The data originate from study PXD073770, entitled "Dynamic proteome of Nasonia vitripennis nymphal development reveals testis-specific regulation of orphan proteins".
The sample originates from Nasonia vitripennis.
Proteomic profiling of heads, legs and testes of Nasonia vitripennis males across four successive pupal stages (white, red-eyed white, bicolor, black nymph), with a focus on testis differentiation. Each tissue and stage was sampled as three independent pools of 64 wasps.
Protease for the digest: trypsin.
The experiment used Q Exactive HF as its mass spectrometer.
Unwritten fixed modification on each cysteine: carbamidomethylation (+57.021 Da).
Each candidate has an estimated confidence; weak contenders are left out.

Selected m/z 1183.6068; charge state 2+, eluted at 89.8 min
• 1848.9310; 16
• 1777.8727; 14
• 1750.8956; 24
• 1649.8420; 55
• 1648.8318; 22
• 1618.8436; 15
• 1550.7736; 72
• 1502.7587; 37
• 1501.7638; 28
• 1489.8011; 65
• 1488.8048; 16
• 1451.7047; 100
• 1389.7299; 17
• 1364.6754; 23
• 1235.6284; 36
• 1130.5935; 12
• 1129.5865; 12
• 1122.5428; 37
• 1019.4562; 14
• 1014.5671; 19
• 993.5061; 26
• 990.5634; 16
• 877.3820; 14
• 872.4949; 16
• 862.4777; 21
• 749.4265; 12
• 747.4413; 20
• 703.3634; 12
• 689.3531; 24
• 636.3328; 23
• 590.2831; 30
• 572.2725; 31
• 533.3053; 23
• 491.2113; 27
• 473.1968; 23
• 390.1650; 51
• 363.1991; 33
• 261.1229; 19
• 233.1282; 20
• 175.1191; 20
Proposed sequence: LIPYETVVSELEMDTIAVSTR (near certain, 99%)
Chemical formula: C104H172N24O36S | Matched intensity: 58% | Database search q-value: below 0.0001 | Protein match: Presequence protease, mitochondrial (100120144, A0A7M7G4T9) | Position in protein: 603-623 | Species: Nasonia vitripennis | Residues whose order the peaks leave open: L1-E5, M13-D14, T15-I16, A17-V18, S19-T20
What each peak is:
175.1191 → y1
233.1282 → internal PY-CO
261.1229 → internal PY
363.1991 → y3
390.1650 → internal PYE
491.2113 → internal PYET
533.3053 → y5
590.2831 → internal PYETV
689.3531 → internal PYETVV
747.4413 → y7
993.5061 → y9
1122.5428 → y10
1235.6284 → y11
1364.6754 → y12
1451.7047 → y13
1550.7736 → y14
1649.8420 → y15
1750.8956 → y16
Likely co-fragmented peptide: EVAAFAQFGSDLDAATQQLLNR (2+, m/z 1183.10): y7 872.4949, y9 1014.5671, y14 1501.7638, y15 1648.8318